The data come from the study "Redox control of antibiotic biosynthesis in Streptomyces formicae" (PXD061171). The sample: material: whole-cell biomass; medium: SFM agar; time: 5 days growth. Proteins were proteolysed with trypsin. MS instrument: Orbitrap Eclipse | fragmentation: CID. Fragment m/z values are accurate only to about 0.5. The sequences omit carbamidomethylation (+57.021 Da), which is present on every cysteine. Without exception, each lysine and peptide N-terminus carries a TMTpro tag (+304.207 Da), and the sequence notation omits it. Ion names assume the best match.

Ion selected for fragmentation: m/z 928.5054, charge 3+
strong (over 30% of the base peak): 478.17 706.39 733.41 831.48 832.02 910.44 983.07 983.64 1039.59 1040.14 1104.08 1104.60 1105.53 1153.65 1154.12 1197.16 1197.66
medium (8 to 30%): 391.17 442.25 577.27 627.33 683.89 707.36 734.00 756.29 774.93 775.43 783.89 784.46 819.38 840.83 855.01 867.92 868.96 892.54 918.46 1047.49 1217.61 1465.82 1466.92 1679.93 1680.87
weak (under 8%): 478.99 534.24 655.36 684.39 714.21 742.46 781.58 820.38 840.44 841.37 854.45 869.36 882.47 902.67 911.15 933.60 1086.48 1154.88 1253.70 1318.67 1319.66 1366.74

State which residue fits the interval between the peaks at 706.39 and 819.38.
Between the peaks lies a gap of 112.99, matching leucine or isoleucine (L/I), for which the residue mass is 113.08.

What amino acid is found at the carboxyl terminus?
R = arginine.

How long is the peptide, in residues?
23 residues.

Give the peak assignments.
y3: 391.17
y4: 478.17
y4 M+1: 478.99
y5: 577.27
b9 2+: 627.33
b10 2+: 683.89
y6: 706.39
y6 M+1: 707.36
b11 2+: 733.41
b12-H2O 2+: 774.93
b12 2+: 783.89
y7: 819.38
y7 M+1: 820.38
b13-H2O 2+: 831.48
b13 2+: 840.83
b14 2+: 868.96
y8: 918.46
b15 2+: 933.60
b16 2+: 983.07
b17 2+: 1039.59
y9: 1047.49
y10-H2O: 1086.48
b18 2+: 1104.08
y10 or y20 2+: 1104.60
b19 2+: 1153.65
b20 2+: 1197.66
y11: 1217.61
b9: 1253.70
y12: 1318.67
y12 M+1: 1319.66
b10: 1366.74
b11: 1465.82
b11 M+1: 1466.92
b13: 1679.93
b13 M+1: 1680.87

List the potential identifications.
ATVYNTLGELVTLGEVLEVSTDR
Match probability: 99%
Alternative assignments: none

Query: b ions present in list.
b9, b10, b11, b12, b13, b14, b15, b16, b17, b18, b19 and b20.

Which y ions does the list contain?
y3, y4, y5, y6, y7, y8, y9, y11 and y12.